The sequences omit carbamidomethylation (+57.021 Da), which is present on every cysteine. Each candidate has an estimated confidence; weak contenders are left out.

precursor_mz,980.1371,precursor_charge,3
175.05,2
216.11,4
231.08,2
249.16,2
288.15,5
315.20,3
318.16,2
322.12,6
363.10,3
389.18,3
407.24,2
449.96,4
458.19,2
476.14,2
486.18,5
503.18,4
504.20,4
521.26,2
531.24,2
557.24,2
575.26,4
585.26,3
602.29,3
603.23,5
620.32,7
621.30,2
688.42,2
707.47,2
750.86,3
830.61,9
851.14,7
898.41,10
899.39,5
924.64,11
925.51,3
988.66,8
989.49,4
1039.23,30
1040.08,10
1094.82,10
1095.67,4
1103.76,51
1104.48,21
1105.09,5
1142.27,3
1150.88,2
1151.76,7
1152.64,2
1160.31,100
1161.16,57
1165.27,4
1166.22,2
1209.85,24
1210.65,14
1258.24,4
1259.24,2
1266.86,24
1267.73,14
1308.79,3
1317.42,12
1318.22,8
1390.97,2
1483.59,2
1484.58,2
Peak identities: y1 = 175.05, b3-H2O = 288.15, y2 = 322.12, b4-H2O = 389.18, b4 = 407.24, b5-H2O = 503.18, b5-NH3 = 504.20, b5 = 521.26, b6-H2O = 602.29, b6-NH3 = 603.23, b6 = 620.32, b6 13C = 621.30, y11++ = 707.47, y12++ = 750.86, y14++ = 851.14, y6 = 898.41, y6 13C = 899.39, y15++ = 924.64, y16++ = 988.66, y17++ = 1039.23, y18-H2O++ or y18-NH3++ = 1094.82, y18++ = 1103.76, y19++ = 1160.31, y20++ = 1209.85, y21++ = 1266.86, y22++ = 1317.42
Call: ASFTNVIETQFTVSGLTEDQRYEFR (very likely, 90%)
Modifications: none | Chemical formula: C130H196N34O44 | Precursor mass error: -8.5 ppm | Precursor neutral mass: 2937.389 Da | Residues whose order the peaks leave open: A1-F3, T12-V13, G15-D19, Q20-E23

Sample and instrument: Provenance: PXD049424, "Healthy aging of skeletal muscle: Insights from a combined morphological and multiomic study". Taxonomy: Homo sapiens. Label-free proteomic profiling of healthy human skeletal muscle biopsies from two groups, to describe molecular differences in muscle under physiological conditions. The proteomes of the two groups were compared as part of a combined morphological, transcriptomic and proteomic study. Sample conditions: material: skeletal muscle biopsy; clinical group: healthy (no neuromuscular disorder); extract: whole tissue protein lysate, tryptic digest. Digestion protease: trypsin. Instrument: Orbitrap Fusion Lumos, HCD. Fragment tolerance: 0.5 m/z.